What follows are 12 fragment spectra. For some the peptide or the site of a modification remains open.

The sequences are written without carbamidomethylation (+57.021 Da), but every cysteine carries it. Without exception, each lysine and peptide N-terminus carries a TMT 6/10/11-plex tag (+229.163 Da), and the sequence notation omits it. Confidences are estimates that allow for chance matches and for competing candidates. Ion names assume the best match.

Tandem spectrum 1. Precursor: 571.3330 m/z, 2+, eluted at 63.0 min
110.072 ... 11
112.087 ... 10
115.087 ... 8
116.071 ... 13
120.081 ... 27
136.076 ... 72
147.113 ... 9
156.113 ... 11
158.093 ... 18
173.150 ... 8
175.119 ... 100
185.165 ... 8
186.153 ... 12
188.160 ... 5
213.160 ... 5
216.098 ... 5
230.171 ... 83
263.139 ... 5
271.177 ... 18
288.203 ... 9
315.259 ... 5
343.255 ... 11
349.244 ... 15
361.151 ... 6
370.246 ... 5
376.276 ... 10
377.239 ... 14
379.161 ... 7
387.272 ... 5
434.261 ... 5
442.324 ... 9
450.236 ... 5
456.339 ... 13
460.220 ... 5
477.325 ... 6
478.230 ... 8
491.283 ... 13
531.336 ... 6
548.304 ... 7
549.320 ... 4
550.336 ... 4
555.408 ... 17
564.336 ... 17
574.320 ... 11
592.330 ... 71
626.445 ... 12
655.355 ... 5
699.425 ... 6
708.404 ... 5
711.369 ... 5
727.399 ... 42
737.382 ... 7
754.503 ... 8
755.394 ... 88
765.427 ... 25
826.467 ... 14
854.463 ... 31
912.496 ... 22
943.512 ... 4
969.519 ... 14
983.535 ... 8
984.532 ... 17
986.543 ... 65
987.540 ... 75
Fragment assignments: 112.087 (immonium R-NH3) | 120.081 (immonium F) | 136.076 (immonium Y) | 158.093 (y1-NH3) | 175.119 (y1) | 185.165 (internal VI-CO) | 213.160 (internal VI) | 216.098 (internal GGT) | 230.171 (tag ion) | 263.139 (internal YV) | 271.177 (y2-NH3) | 288.203 (y2) | 349.244 (a1) | 370.246 (y3-NH3) | 377.239 (b1) | 379.161 (internal GGTY) | 387.272 (y3) | 434.261 (b2) | 491.283 (b3) | 550.336 (y4) | 564.336 (a4) | 574.320 (b4-H2O) | 592.330 (b4) | 708.404 (y6) | 727.399 (a5) | 737.382 (b5-H2O) | 755.394 (b5) | 765.427 (y7) | 826.467 (a6) | 854.463 (b6)
Peptide call: FGGTYVIR - 0.99
Modifications: only the fixed ones

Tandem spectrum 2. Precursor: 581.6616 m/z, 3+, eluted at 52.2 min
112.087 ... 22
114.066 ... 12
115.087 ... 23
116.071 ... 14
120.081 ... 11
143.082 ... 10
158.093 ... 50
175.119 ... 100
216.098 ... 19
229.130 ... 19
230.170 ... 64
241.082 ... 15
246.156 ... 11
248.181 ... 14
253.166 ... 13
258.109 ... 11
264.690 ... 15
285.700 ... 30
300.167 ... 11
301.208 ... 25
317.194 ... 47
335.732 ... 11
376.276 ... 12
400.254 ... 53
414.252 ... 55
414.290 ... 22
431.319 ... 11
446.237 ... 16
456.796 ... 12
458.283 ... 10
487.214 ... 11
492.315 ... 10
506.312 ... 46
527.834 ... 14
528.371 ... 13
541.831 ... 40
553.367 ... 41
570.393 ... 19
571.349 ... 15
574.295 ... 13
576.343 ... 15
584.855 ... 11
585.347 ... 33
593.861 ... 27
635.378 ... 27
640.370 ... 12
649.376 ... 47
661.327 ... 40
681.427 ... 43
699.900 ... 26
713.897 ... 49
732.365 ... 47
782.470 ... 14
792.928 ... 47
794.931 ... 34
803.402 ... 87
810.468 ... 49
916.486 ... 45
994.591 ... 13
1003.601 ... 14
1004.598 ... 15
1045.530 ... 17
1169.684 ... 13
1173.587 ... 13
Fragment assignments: 112.087 (immonium R-NH3) | 115.087 (internal AA-CO) | 143.082 (internal AA) | 158.093 (y1-NH3) | 175.119 (y1) | 216.098 (internal SQ) | 229.130 (y2-NH3) | 230.170 (tag ion) | 246.156 (y2) | 258.109 (internal QE) | 285.700 (b3++) | 300.167 (y3-NH3) | 301.208 (b1) | 317.194 (y3) | 414.252 (b5++) | 414.290 (b2) | 446.237 (y4) | 506.312 (b7++) | 541.831 (b8++) | 553.367 (b3-NH3) | 570.393 (b3) | 574.295 (y5) | 576.343 (b9-H2O++) | 585.347 (b9++) | 640.370 (b10-H2O++) | 649.376 (b10++) | 661.327 (y6) | 681.427 (b4-NH3) | 713.897 (b11++) | 732.365 (y7) | 803.402 (y8) | 810.468 (b5-NH3) | 916.486 (y9) | 994.591 (b7-NH3) | 1045.530 (y10) | 1169.684 (b9) | 1173.587 (y11)
Peptide call: ALRQEIAASQEAAR - 0.99
Modifications: only the fixed ones

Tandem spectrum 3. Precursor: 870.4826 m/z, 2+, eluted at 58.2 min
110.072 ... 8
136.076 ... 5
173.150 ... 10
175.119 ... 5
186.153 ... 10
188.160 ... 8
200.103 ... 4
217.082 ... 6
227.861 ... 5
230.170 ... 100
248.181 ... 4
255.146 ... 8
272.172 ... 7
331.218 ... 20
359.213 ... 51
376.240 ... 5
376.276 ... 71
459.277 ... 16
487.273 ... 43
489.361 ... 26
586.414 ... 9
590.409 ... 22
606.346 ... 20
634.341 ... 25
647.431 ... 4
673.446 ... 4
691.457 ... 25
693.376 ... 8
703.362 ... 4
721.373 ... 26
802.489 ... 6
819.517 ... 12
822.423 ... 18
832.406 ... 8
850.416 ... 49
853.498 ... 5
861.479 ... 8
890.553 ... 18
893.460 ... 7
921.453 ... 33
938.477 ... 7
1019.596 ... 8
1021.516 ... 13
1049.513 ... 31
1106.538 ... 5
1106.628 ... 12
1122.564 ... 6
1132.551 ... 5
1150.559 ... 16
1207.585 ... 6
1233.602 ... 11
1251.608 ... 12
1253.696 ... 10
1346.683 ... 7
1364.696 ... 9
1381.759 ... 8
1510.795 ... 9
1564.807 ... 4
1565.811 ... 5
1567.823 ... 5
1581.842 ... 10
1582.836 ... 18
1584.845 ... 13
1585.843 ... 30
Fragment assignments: 200.103 (internal AQ) | 217.082 (internal SE) | 230.170 (tag ion) | 331.218 (a1) | 359.213 (b1) | 376.276 (y1) | 459.277 (a2) | 487.273 (b2) | 489.361 (y2) | 590.409 (y3) | 606.346 (a3) | 634.341 (b3) | 673.446 (y4-H2O) | 691.457 (y4) | 693.376 (a4) | 703.362 (b4-H2O) | 721.373 (b4) | 802.489 (y5-NH3) | 819.517 (y5) | 822.423 (a5) | 832.406 (b5-H2O) | 850.416 (b5) | 861.479 (parent-H2O++) | 890.553 (y6) | 893.460 (a6) | 921.453 (b6) | 1019.596 (y7) | 1021.516 (a7) | 1049.513 (b7) | 1106.628 (y8) | 1122.564 (a8) | 1132.551 (b8-H2O) | 1150.559 (b8) | 1233.602 (b9-H2O) | 1251.608 (b9) | 1253.696 (y9) | 1346.683 (b10-H2O) | 1364.696 (b10) | 1381.759 (y10)
Peptide call: EQFSEAQTTIK - 0.99
Modifications: only the fixed ones

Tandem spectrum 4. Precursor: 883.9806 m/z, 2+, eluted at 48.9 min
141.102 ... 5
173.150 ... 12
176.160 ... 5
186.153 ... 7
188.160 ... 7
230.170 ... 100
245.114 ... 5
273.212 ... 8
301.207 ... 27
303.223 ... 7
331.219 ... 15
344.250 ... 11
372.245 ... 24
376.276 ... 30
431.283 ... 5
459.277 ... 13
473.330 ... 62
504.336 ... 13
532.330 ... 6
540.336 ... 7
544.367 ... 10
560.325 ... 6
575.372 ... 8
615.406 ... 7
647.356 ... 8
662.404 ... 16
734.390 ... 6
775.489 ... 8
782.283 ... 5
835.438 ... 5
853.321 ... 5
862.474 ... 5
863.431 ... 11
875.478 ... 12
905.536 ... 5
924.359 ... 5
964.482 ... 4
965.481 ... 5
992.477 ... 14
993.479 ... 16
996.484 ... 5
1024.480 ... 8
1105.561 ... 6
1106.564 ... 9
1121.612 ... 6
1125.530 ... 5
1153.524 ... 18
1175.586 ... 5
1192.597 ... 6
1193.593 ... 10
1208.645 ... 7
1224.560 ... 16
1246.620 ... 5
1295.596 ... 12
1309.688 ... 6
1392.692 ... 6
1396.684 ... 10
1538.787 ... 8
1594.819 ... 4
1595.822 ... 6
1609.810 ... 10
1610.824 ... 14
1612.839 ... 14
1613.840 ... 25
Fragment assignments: 230.170 (tag ion) | 303.223 (a1) | 331.219 (b1) | 376.276 (y1) | 431.283 (a2) | 459.277 (b2) | 504.336 (y2) | 532.330 (a3) | 560.325 (b3) | 575.372 (y3) | 647.356 (b4) | 662.404 (y4) | 734.390 (b5) | 775.489 (y5) | 835.438 (a6) | 863.431 (b6) | 964.482 (a7) | 965.481 (a7 isotope) | 992.477 (b7) | 993.479 (b7 isotope) | 1105.561 (b8) | 1192.597 (b9)
Peptide call: TQTSSEELSAQK - 0.99
Modifications: only the fixed ones

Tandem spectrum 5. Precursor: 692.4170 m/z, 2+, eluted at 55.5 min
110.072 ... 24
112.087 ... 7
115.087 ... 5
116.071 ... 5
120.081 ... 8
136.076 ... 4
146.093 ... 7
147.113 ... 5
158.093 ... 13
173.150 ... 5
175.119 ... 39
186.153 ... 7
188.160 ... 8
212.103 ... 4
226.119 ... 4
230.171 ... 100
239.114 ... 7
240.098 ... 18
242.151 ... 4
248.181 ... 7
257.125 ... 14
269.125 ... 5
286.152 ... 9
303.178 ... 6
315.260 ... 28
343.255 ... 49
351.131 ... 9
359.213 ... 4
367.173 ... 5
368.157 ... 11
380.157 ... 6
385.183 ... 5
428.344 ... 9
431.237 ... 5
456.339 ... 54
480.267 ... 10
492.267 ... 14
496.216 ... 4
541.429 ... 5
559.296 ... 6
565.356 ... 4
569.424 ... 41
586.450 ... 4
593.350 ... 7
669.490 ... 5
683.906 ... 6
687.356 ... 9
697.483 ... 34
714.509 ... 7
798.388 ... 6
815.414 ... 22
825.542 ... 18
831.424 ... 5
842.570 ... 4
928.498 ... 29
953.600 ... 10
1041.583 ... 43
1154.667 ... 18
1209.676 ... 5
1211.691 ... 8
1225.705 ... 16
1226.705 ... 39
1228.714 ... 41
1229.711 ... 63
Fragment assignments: 112.087 (immonium R-NH3) | 158.093 (y1-NH3) | 175.119 (y1) | 230.171 (tag ion) | 242.151 (internal IQ) | 257.125 (internal QQ) | 286.152 (y2-NH3) | 303.178 (y2) | 315.260 (a1) | 343.255 (b1) | 385.183 (internal QQQ) | 428.344 (a2) | 431.237 (y3) | 456.339 (b2) | 541.429 (a3) | 559.296 (y4) | 569.424 (b3) | 669.490 (a4) | 683.906 (parent-NH3++) | 687.356 (y5) | 697.483 (b4) | 798.388 (y6-NH3) | 815.414 (y6) | 825.542 (b5) | 928.498 (y7) | 953.600 (b6) | 1041.583 (y8)
Peptide call: LLIQQQQQR - 0.99
Modifications: only the fixed ones

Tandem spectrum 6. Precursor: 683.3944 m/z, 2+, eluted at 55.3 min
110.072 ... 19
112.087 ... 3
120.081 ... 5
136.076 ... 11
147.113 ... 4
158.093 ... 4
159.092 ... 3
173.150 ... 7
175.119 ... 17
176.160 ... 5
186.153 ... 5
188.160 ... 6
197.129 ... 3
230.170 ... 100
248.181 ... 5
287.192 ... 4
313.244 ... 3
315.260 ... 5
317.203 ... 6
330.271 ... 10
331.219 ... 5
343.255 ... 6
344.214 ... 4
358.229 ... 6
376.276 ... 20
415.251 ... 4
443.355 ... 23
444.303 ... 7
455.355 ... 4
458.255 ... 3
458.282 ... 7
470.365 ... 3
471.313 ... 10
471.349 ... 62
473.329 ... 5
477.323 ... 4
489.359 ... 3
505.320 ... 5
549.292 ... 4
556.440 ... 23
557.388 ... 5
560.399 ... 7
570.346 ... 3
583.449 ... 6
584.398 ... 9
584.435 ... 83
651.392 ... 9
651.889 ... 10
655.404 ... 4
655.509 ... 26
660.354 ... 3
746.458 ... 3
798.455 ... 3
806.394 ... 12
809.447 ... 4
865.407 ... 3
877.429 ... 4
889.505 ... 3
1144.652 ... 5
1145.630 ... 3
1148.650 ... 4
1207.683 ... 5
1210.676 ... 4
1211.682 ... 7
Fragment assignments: 230.170 (tag ion) | 317.203 (b1) | 376.276 (y1) | 471.349 (y2-H2O) | 489.359 (y2) | 549.292 (b3) | 560.399 (y3) | 746.458 (y5) | 806.394 (b6) | 877.429 (b7)
Peptide call: SMTAADAIK - 0.90
Modifications: only the fixed ones

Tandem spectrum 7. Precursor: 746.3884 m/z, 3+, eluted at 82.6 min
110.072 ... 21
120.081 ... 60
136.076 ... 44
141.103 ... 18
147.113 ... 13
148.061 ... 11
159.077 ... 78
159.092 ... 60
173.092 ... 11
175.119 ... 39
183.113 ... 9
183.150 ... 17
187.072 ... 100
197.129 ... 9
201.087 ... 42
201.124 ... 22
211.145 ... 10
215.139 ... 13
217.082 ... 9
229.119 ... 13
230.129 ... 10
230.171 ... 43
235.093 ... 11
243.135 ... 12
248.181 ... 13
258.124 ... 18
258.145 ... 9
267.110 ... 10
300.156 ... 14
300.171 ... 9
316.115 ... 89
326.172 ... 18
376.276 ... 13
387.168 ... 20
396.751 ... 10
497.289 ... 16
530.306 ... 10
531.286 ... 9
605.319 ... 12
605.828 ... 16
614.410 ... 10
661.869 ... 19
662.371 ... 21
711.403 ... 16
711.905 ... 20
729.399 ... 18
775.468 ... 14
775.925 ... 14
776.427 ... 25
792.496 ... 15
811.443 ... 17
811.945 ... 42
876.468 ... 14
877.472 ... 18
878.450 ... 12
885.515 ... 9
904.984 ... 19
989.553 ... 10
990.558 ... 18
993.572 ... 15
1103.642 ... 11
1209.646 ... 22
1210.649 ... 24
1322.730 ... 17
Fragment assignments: 120.081 (immonium F) | 175.119 (y1) | 230.171 (tag ion) | 530.306 (y5) | 878.450 (b6) | 885.515 (y8)
Peptide call: DFLSADTCGGVELLALNGR - 0.60; else something unlisted - 0.40

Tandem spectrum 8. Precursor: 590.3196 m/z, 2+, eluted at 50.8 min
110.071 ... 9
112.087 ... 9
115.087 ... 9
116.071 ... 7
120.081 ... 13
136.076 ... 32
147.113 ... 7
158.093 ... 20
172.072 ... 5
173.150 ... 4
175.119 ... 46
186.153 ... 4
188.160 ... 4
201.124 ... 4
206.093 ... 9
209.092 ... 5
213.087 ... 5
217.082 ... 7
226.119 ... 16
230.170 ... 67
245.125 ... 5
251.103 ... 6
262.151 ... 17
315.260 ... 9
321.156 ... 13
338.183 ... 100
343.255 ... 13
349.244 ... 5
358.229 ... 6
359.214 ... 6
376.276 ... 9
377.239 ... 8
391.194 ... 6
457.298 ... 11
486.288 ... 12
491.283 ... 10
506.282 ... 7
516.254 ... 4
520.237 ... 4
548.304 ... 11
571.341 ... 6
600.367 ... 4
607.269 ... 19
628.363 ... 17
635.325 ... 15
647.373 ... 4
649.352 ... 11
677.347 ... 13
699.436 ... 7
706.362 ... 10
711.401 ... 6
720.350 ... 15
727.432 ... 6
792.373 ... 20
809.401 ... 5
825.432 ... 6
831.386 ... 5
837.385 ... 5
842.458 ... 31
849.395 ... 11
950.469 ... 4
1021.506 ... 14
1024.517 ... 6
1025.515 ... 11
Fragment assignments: 112.087 (immonium R-NH3) | 136.076 (immonium Y) | 158.093 (y1-NH3) | 175.119 (y1) | 230.170 (tag ion) | 315.260 (a1) | 321.156 (y2-NH3) | 338.183 (y2) | 343.255 (b1) | 457.298 (b2) | 571.341 (b3) | 600.367 (a4) | 628.363 (b4) | 699.436 (a5) | 727.432 (b5) | 825.432 (b6-NH3) | 837.385 (y7) | 842.458 (b6)
Peptide call: LNNGVDYR - 0.99
Modifications: only the fixed ones

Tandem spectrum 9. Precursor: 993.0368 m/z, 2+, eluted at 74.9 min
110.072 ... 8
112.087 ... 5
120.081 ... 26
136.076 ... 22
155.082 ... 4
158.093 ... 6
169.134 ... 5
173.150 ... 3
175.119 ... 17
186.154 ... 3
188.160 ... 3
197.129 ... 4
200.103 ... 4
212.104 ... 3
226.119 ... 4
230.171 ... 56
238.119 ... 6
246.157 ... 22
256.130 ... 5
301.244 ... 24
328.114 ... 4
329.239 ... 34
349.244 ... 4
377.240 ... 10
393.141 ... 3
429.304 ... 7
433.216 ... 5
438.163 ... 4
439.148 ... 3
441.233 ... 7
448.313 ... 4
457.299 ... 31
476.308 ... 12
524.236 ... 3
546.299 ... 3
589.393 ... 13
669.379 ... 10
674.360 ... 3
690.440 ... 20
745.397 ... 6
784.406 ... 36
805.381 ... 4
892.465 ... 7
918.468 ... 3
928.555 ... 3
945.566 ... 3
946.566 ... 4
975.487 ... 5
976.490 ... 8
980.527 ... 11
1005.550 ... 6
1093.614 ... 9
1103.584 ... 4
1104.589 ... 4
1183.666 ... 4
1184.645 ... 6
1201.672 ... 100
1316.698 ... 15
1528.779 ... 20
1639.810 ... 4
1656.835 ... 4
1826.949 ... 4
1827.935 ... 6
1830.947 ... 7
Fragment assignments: 112.087 (immonium R-NH3) | 120.081 (immonium F) | 158.093 (y1-NH3) | 169.134 (internal PV-CO) | 175.119 (y1) | 197.129 (internal PV) | 200.103 (internal AQ) | 226.119 (internal QP) | 230.171 (tag ion) | 301.244 (a1) | 328.114 (internal PDD) | 329.239 (b1) | 429.304 (a2) | 433.216 (y4) | 457.299 (b2) | 524.236 (internal PDDPV) | 546.299 (y5) | 669.379 (b4) | 674.360 (y6) | 745.397 (y7) | 784.406 (b5) | 892.465 (y8) | 980.527 (b7) | 1005.550 (y9) | 1093.614 (b8) | 1183.666 (y11-H2O) | 1184.645 (y11-NH3) | 1201.672 (y11) | 1316.698 (y12) | 1528.779 (y14) | 1639.810 (y15-NH3) | 1656.835 (y15)
Peptide call: VQPDDPVLFAQLSNGR - 0.99
Modifications: only the fixed ones

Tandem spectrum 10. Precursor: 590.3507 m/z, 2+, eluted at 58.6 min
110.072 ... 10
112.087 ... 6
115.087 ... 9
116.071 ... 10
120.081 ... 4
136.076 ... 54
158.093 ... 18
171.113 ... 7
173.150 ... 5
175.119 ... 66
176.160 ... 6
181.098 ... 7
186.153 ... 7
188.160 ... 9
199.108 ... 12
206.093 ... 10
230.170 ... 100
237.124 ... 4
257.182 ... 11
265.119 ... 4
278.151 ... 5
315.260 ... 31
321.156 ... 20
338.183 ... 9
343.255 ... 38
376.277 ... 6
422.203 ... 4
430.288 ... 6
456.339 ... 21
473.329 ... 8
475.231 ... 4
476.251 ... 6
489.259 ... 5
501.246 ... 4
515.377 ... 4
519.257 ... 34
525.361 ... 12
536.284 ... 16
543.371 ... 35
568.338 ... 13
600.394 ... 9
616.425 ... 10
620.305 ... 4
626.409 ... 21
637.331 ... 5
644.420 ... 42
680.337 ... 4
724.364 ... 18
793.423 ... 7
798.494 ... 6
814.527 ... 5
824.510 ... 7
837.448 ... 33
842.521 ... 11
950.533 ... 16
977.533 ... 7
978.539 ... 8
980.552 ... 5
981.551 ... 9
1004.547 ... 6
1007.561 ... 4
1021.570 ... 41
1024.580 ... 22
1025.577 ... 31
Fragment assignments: 112.087 (immonium R-NH3) | 136.076 (immonium Y) | 158.093 (y1-NH3) | 171.113 (internal TP-CO) | 175.119 (y1) | 181.098 (internal TP-H2O) | 199.108 (internal TP) | 230.170 (tag ion) | 237.124 (internal TY-CO) | 265.119 (internal TY) | 315.260 (a1) | 321.156 (y2-NH3) | 338.183 (y2) | 343.255 (b1) | 422.203 (y3-NH3) | 456.339 (b2) | 515.377 (a3) | 519.257 (y4-NH3) | 525.361 (b3-H2O) | 536.284 (y4) | 543.371 (b3) | 616.425 (a4) | 620.305 (y5-NH3) | 626.409 (b4-H2O) | 637.331 (y5) | 644.420 (b4) | 724.364 (y6) | 814.527 (a6) | 824.510 (b6-H2O) | 837.448 (y7) | 842.521 (b6)
Peptide call: IISTPTYR - 0.99
Modifications: only the fixed ones

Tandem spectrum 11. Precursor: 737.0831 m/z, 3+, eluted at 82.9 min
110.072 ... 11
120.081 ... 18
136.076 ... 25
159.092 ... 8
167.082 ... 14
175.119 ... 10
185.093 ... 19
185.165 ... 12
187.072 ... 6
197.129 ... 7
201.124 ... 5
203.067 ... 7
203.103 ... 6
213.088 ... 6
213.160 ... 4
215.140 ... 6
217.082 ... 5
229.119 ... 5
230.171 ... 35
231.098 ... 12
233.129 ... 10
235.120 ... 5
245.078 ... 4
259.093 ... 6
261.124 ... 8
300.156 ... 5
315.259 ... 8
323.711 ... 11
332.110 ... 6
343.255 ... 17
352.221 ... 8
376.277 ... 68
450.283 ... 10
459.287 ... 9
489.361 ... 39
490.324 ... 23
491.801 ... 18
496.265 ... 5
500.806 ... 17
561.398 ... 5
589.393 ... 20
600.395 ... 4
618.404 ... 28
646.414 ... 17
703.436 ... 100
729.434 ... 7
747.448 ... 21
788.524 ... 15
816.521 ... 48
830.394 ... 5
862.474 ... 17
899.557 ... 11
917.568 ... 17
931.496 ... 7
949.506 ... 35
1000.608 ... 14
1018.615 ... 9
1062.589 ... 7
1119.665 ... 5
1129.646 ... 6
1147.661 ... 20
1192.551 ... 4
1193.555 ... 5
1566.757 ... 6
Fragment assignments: 120.081 (immonium F) | 185.093 (internal TT-H2O) | 197.129 (internal LT-H2O) | 201.124 (internal IS) | 203.067 (internal SD) | 203.103 (internal TT) | 213.088 (internal TE-H2O) | 215.140 (internal LT) | 217.082 (internal DE-CO) | 230.171 (tag ion) | 231.098 (internal TE) | 245.078 (internal DE) | 259.093 (internal EE) | 315.259 (a1) | 332.110 (internal SDE) | 343.255 (b1) | 376.277 (y1) | 489.361 (y2) | 490.324 (b2) | 561.398 (a3) | 589.393 (b3) | 600.395 (y3-H2O) | 618.404 (y3) | 646.414 (b4) | 703.436 (b5) | 729.434 (y4-H2O) | 747.448 (y4) | 788.524 (a6) | 816.521 (b6) | 862.474 (y5) | 899.557 (b7-H2O) | 917.568 (b7) | 931.496 (y6-H2O) | 949.506 (y6) | 1000.608 (b8-H2O) | 1018.615 (b8) | 1062.589 (y7) | 1119.665 (a9) | 1129.646 (b9-H2O) | 1147.661 (b9)
Peptide call: IFVGGLTTEISDEEIK - 0.99
Modifications: only the fixed ones

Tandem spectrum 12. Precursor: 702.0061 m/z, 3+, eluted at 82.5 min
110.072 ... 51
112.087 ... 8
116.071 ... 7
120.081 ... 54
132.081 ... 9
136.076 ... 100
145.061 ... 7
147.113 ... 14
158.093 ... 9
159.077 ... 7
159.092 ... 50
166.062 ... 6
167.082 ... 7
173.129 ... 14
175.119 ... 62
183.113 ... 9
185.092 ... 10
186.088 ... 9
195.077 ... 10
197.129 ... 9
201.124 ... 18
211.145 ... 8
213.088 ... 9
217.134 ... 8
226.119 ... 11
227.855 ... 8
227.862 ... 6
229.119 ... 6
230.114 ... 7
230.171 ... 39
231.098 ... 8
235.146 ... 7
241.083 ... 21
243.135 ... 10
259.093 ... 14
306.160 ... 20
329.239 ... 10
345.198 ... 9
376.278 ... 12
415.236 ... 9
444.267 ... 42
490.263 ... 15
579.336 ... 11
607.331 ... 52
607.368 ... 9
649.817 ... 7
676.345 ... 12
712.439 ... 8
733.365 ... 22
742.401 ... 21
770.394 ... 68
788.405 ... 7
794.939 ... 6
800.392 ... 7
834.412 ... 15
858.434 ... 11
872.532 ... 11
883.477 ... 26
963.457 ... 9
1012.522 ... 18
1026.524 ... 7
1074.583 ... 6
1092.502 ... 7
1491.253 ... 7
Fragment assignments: 112.087 (immonium R-NH3) | 136.076 (immonium Y) | 158.093 (y1-NH3) | 159.077 (internal TG) | 159.092 (immonium W) | 173.129 (internal SL-CO) | 175.119 (y1) | 183.113 (internal SL-H2O) | 201.124 (internal SL) | 213.088 (internal ET-H2O) | 229.119 (internal LD) | 230.171 (tag ion) | 231.098 (internal ET) | 241.083 (internal EE-H2O) | 243.135 (internal LE) | 259.093 (internal EE) | 329.239 (b1) | 444.267 (b2) | 490.263 (y4) | 579.336 (a3) | 607.331 (b3) | 676.345 (y5) | 733.365 (y6) | 742.401 (a4) | 770.394 (b4) | 834.412 (y7) | 883.477 (b5) | 963.457 (y8) | 1012.522 (b6) | 1092.502 (y9)
Peptide call: VDYYLEEETGWSLDR - 0.99
Modifications: only the fixed ones

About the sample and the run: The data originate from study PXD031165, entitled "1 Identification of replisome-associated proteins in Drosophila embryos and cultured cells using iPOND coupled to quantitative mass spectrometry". The sample material stems from Drosophila melanogaster. Recorded for this sample: extract: iPOND streptavidin pull-down of EdU-labelled nascent chromatin; multiplexed conditions: EdU pulse and thymidine chase replicates. Digestion was done with trypsin. Fragmentation type: HCD.